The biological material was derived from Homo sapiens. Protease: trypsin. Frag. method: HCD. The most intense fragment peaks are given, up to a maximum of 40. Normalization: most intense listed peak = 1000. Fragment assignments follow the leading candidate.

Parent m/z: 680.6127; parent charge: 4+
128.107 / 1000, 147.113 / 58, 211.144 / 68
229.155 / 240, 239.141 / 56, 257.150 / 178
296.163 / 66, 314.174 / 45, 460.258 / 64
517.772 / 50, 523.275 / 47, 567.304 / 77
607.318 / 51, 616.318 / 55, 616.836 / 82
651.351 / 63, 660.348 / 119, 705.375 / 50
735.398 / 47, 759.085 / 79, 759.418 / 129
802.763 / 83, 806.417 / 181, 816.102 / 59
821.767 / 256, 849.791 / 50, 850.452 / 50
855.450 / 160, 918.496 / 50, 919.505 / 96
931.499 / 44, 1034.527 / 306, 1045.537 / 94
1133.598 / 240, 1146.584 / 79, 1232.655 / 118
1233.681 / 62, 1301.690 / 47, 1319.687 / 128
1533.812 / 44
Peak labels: 147.113 (y1), 705.375 (y5), 806.417 (y6), 919.505 (y7), 460.258 (y7²⁺), 1034.527 (y8), 517.772 (y8²⁺), 1133.598 (y9), 567.304 (y9²⁺), 1232.655 (y10), 616.836 (y10²⁺), 1319.687 (y11), 660.348 (y11²⁺), 735.398 (y19³⁺), 759.085 (y20³⁺), 802.763 (y21³⁺), 821.767 (y22³⁺), 855.450 (y23³⁺), 257.150 (b2), 314.174 (b3), 918.496 (b8), 1301.690 (b12), 651.351 (y11-H2O²⁺), 239.141 (b2-H2O), 296.163 (b3-H2O), 128.107 (a1), 229.155 (a2), 759.418 (y20³⁺ isotope)
Peptide matches:
1) (ac)-LTGMAFRVPTANVSVVDLTC(cam)RLEK	99%
Precursor error: +0.7 ppm | Matched intensity: 85% | Protein: Glyceraldehyde-3-phosphate dehydrogenase (GAPDH, P04406) | Protein positions: 228-251 | Protein's organism: Homo sapiens | Measured neutral mass: 2718.422 Da | Order not fixed by the main ion series: F6-V8, P9-N12, C20-E23